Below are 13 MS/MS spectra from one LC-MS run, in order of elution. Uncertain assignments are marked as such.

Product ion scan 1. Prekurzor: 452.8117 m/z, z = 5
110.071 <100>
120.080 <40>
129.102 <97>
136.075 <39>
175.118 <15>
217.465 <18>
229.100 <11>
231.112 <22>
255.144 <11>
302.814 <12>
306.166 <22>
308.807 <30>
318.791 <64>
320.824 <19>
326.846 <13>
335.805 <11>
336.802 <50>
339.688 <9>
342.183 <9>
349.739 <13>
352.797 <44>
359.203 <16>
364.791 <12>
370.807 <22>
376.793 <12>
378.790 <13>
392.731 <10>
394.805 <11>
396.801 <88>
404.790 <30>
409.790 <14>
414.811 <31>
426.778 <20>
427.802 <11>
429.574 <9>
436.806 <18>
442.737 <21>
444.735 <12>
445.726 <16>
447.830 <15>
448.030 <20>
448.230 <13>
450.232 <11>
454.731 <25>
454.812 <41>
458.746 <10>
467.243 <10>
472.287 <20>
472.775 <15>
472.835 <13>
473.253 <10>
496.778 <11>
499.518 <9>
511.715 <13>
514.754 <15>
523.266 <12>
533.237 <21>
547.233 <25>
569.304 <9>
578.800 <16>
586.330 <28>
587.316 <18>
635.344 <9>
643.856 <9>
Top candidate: not identified

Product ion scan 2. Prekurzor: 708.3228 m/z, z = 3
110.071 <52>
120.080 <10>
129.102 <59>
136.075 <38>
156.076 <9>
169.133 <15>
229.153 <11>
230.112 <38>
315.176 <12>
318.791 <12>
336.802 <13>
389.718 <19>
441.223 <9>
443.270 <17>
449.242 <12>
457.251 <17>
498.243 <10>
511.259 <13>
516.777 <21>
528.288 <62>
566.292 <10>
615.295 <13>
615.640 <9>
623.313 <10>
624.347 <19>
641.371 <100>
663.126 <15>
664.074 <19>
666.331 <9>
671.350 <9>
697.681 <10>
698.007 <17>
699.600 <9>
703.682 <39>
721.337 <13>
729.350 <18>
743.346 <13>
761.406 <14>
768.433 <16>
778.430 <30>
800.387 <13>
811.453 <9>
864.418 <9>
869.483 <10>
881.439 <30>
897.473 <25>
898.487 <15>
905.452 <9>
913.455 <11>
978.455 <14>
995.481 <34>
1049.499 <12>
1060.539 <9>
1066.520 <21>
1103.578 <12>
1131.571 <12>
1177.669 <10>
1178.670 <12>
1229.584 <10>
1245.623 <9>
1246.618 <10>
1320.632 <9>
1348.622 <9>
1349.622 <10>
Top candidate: no confident match

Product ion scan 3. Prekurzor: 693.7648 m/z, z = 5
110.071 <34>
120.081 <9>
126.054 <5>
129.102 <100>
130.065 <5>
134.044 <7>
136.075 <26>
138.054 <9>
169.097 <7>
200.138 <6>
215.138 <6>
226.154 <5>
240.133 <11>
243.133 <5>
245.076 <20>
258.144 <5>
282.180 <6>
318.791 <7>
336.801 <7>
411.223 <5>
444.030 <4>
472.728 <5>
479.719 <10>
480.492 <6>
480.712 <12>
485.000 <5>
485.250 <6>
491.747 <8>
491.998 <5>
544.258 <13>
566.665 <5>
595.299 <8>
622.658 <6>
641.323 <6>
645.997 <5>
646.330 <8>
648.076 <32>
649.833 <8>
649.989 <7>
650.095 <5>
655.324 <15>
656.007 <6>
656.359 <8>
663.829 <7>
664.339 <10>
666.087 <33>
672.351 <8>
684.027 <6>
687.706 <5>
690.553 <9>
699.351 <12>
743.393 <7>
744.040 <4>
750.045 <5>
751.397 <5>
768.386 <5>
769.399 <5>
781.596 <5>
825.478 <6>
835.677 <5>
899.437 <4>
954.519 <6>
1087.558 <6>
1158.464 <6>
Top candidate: no peptide assigned

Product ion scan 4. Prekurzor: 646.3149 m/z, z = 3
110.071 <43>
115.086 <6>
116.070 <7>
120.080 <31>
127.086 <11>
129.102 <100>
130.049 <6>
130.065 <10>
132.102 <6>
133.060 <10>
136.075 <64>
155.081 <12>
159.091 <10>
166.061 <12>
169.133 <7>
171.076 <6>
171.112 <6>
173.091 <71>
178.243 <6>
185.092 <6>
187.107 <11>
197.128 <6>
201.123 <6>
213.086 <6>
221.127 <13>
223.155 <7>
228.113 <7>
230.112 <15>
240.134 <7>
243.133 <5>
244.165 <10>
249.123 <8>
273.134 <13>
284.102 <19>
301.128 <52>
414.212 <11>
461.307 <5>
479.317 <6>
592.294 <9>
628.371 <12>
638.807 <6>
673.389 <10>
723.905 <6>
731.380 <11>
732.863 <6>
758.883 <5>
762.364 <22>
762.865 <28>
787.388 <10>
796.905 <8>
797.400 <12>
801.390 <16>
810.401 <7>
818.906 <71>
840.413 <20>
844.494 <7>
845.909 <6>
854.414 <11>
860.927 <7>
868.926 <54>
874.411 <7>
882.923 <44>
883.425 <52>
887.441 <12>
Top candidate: YHIWRYMSRPVMSGPG 0.90
Molecular formula: C88H129N25O21S2 | Order taken from the database: Y1-H2, W4-M7, S8-S13, P15-G16
Ions assigned:
- 110.07: imm(H)
- 136.08: imm(Y)
- 155.08: y2-H2O
- 159.09: imm(W)
- 169.13: internal-PV-CO
- 173.09: y2
- 197.13: internal-PV
- 230.11: y3
- 273.13: a2
- 301.13: b2
- 414.21: b3
- 638.81: b9-NH3++
- 762.36: y13++
- 762.87: y13++ 13C
- 818.91: y14++
- 854.41: b13++
- 874.41: b14-NH3++
- 882.92: b14++
- 883.43: b14++ 13C
- 887.44: y9

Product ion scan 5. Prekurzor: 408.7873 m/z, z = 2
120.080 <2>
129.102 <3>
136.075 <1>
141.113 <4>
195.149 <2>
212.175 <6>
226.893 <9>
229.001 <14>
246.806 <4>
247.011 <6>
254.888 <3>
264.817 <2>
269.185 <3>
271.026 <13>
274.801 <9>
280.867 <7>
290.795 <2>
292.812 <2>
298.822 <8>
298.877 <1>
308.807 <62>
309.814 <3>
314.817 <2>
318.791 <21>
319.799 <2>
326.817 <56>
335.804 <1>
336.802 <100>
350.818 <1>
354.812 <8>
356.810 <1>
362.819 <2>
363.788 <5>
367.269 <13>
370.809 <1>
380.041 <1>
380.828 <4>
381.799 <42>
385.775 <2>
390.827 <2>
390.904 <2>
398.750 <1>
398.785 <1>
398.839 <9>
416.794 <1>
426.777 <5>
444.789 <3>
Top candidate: none found

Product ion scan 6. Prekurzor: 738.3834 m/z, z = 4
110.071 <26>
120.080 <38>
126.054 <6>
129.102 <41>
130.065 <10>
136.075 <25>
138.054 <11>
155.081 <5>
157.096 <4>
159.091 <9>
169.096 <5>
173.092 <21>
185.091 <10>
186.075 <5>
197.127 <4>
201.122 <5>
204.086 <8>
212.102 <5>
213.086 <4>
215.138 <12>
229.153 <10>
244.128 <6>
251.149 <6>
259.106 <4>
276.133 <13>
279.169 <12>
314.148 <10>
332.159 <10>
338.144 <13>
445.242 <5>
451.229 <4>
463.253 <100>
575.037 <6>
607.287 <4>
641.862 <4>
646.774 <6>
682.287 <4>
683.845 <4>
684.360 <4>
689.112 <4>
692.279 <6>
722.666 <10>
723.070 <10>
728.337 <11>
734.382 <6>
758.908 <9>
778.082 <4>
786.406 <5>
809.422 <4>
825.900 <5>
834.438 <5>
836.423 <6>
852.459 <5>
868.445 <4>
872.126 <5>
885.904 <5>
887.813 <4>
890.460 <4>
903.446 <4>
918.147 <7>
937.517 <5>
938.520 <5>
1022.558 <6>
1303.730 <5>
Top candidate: none found

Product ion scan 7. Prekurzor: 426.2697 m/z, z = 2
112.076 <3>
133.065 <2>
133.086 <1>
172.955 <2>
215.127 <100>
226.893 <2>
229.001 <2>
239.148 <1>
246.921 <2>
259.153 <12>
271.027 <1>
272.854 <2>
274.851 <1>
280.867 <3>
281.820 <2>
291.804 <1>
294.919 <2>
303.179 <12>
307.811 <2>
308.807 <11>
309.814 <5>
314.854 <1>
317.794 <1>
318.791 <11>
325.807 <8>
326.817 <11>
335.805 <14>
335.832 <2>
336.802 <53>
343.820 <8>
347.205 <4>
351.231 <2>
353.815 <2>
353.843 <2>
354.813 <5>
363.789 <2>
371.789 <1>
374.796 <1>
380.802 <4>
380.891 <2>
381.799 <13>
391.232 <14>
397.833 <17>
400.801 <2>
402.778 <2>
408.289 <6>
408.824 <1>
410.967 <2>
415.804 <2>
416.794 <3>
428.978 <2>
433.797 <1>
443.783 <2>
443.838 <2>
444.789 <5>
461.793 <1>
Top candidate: no peptide assigned

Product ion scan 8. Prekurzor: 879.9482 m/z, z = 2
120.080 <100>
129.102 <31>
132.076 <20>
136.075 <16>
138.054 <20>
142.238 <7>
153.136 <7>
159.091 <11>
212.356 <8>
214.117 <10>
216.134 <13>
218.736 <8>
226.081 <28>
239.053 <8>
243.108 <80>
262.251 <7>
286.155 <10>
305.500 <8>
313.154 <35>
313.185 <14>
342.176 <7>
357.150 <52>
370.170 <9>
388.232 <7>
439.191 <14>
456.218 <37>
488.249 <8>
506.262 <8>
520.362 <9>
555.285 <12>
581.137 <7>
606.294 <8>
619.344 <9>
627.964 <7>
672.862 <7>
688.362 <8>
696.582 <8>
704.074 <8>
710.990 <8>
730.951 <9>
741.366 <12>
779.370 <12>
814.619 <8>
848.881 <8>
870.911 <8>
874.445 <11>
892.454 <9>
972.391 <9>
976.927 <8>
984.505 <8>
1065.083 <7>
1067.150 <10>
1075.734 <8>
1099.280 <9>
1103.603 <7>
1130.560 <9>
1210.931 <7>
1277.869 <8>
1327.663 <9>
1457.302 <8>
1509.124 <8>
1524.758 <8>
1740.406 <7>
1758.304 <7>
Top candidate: NQNVVWSKFETIFF 0.90
Molecular formula: C85H119N19O22 | Order taken from the database: N1-Q2, S7-I12
Ions assigned:
- 120.08: imm(F)
- 159.09: imm(W)
- 214.12: internal-NV
- 216.13: internal-SK
- 226.08: b2-NH3
- 243.11: b2
- 286.16: internal-VW
- 313.15: y2
- 313.19: internal-NVV
- 342.18: internal-QNV
- 357.15: b3
- 439.19: b4-NH3
- 456.22: b4
- 506.26: internal-KFET
- 555.29: b5
- 741.37: b6

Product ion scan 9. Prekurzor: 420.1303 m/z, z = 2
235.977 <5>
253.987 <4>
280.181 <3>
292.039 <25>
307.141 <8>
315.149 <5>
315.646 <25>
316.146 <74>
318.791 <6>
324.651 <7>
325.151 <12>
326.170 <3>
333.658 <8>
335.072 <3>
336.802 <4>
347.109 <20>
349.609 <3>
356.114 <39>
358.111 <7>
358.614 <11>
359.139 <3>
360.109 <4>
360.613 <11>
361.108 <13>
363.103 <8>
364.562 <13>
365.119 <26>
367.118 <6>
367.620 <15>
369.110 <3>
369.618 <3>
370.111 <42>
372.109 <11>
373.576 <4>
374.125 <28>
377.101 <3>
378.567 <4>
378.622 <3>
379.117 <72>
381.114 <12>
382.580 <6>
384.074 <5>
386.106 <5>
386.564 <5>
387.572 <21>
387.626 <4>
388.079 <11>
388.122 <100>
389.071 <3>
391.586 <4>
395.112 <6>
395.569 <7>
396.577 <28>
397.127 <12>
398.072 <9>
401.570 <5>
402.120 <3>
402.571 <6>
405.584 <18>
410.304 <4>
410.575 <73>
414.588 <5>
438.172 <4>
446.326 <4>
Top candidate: no confident match

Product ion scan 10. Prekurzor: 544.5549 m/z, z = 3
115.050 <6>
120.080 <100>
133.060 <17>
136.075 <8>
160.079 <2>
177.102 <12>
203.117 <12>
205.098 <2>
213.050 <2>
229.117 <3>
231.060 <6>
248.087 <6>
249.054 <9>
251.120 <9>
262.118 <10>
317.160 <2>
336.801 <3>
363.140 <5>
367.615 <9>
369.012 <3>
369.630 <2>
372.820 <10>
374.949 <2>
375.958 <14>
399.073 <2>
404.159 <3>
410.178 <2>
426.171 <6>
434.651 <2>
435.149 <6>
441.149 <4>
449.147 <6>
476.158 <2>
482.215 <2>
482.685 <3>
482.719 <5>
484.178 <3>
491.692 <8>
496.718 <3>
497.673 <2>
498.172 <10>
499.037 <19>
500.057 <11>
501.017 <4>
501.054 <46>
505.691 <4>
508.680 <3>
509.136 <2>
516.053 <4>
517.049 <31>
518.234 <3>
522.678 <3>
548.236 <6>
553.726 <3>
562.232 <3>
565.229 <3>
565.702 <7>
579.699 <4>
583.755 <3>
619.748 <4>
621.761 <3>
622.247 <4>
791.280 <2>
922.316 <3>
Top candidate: unknown

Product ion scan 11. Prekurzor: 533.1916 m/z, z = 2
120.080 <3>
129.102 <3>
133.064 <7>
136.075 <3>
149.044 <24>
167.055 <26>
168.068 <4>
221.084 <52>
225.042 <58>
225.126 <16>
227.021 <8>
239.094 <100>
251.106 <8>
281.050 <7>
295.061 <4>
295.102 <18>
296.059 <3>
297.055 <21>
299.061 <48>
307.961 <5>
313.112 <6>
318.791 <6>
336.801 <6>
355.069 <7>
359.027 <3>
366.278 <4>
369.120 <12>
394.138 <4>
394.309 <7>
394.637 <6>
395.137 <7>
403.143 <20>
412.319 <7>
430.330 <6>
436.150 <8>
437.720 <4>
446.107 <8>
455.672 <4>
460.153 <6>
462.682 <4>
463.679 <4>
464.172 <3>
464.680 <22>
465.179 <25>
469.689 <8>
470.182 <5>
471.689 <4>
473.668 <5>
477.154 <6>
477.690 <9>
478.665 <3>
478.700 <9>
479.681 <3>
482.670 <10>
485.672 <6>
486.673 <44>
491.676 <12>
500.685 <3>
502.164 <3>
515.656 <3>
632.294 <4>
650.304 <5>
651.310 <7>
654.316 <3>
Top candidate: unassigned

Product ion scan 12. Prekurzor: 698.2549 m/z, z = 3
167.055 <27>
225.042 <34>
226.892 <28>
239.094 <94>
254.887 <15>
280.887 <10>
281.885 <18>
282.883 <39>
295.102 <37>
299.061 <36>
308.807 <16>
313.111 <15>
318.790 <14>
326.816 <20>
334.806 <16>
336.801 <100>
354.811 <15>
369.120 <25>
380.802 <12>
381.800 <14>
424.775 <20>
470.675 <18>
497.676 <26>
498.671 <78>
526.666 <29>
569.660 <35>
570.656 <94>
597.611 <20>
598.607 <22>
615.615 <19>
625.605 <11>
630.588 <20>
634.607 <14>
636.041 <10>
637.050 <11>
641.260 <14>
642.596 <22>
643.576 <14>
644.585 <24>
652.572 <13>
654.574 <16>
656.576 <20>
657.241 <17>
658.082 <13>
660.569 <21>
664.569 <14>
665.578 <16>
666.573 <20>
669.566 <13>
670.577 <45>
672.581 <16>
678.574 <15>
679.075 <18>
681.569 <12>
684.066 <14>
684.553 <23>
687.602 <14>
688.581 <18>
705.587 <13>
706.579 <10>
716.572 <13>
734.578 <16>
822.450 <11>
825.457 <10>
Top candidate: unassigned

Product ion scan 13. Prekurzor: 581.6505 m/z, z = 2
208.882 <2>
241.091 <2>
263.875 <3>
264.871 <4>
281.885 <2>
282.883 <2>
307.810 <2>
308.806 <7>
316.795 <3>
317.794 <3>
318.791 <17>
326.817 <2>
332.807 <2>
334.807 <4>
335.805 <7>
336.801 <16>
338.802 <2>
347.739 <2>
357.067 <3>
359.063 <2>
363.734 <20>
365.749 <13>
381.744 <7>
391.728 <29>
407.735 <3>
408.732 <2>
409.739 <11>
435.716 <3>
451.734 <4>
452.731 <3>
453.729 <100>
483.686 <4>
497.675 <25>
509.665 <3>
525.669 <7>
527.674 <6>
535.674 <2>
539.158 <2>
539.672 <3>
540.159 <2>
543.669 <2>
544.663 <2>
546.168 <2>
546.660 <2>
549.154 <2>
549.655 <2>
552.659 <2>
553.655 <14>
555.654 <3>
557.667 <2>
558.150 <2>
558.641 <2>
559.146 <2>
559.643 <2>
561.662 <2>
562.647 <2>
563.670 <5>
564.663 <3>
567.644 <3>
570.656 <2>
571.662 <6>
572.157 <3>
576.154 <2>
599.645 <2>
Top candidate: unidentified

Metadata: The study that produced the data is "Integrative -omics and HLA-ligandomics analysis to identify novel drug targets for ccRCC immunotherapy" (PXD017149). The sample was obtained from Homo sapiens. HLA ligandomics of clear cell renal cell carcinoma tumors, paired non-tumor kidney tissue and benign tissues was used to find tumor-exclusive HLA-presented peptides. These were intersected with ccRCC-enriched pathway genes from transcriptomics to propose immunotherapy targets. Sample details: material: tumor tissue; clinical group: clear cell renal cell carcinoma; extract: HLA class II peptides (Tü39 and L243 immunoprecipitation). Proteolytic digestion was not part of the sample preparation. Instrument and fragmentation method: LTQ Orbitrap, HCD.